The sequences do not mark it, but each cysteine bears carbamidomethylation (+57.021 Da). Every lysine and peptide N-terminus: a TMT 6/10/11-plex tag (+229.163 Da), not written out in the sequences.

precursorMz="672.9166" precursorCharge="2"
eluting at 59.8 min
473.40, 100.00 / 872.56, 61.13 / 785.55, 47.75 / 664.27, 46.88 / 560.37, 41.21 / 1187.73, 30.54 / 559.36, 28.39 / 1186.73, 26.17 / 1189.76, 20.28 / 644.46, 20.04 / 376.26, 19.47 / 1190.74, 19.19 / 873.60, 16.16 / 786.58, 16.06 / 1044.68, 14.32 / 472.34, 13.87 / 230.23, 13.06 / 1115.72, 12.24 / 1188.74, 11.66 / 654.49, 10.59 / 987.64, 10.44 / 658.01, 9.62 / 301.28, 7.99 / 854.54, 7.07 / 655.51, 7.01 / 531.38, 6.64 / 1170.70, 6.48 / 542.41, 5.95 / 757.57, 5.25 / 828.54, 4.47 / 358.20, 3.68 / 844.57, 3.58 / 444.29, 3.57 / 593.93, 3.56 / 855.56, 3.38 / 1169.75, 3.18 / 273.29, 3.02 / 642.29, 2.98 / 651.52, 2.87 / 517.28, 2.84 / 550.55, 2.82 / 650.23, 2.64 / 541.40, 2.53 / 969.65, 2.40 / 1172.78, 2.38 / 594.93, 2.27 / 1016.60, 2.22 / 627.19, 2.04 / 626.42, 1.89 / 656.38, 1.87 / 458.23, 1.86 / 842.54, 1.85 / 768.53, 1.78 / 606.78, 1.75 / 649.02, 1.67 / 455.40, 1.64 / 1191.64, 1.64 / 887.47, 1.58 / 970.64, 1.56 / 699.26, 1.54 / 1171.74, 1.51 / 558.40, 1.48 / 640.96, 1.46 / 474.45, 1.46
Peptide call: AGNSLLSPK, probability 0.99
Theoretical neutral mass: 1343.8178 Da
Precursor mass error: +0.6 ppm
Intensity explained: 68%
Cleavages seen: 7 of 8
From protein: Guanine nucleotide exchange factor VAV3 (VAV3, Q9UKW4)
Protein's organism: Homo sapiens
Precursor neutral mass: 1343.819 Da
Fragment ions: 273.29: a1 | 301.28: b1 | 358.20: b2 | 376.26: y1 | 444.29: a3 | 472.34: b3 | 473.40: y2 | 474.45: y2 13C | 531.38: a4 | 541.40: b4-H2O | 559.36: b4 | 560.37: y3 | 644.46: a5 | 654.49: b5-H2O | 664.27: precursor-H2O(2+) | 757.57: a6 | 785.55: b6 | 786.58: y5 | 844.57: a7 | 854.54: b7-H2O | 872.56: b7 | 873.60: y6 | 987.64: y7 | 1044.68: y8

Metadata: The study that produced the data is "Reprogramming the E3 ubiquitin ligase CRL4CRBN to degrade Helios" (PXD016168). The sample was obtained from Homo sapiens. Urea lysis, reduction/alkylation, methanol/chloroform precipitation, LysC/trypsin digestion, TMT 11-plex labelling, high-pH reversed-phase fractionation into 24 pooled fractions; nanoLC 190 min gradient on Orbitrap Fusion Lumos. Sample conditions: run type: fraction series; strain: Jurkat; material: cells; health: T-cell acute lymphoblastic leukemia cell line; time: 4 hours; tmt channels: vehicle (DMSO) x3, ALV1 1 µM, ALV2 1 µM; fraction: 10. enzyme=trypsin. Setup: Orbitrap Fusion Lumos, CID. Low-resolution MS/MS; allow 0.5 m/z on fragment masses.